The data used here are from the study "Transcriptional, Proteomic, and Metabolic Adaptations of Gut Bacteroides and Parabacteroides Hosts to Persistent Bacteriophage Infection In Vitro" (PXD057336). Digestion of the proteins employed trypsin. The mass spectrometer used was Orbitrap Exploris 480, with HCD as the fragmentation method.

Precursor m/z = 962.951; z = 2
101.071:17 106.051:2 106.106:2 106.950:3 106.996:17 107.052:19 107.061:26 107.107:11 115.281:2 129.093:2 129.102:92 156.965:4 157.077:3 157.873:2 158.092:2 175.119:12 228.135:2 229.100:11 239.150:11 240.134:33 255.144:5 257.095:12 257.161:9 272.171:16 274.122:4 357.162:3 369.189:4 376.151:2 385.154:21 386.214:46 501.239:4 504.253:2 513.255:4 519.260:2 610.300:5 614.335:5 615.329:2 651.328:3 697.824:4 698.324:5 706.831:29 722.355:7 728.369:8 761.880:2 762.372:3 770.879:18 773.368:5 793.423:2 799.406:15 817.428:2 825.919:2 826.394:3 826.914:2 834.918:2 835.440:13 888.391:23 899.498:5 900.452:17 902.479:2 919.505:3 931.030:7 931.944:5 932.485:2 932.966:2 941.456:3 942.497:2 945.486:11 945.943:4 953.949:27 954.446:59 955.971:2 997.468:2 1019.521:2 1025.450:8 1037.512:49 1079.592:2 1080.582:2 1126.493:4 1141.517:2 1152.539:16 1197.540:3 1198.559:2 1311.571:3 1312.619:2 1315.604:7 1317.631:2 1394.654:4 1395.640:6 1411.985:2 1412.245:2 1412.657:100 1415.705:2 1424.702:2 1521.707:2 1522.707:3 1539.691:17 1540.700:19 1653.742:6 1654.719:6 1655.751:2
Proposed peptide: C[Pyro-carbamidomethyl]IQKPYDHTANLDNPR, probability 0.75; or anything else, probability 0.25
Peak assignments:
1412.657	y12
954.446	prec-NH3 2+
1037.512	y9
386.214	y3
706.831	y12 2+
953.949	prec-H2O 2+
888.391	b7
385.154	b3
1540.700	b13 isotope
770.879	y13 2+
101.071	Q immonium
1539.691	b13
900.452	y8
272.171	y2
1152.539	y10
799.406	y7
257.095	b2
175.119	y1
229.100	a2
257.161	int(QK)
728.369	y6
1025.450	b8
1315.604	y11
1653.742	b14
1395.640	y12-NH3
773.368	b6
610.300	b5
255.144	y2-NH3
698.324	y12-NH3 2+
1126.493	b9
501.239	y4
1394.654	y12-H2O
697.824	y12-H2O 2+
369.189	y3-NH3
762.372	y13-NH3 2+
1197.540	b10
826.394	y14-NH3 2+
1311.571	b11
357.162	a3
519.260	y9 2+
761.880	y13-H2O 2+
228.135	int(NL)
158.092	y1-NH3
376.151	int(PYD)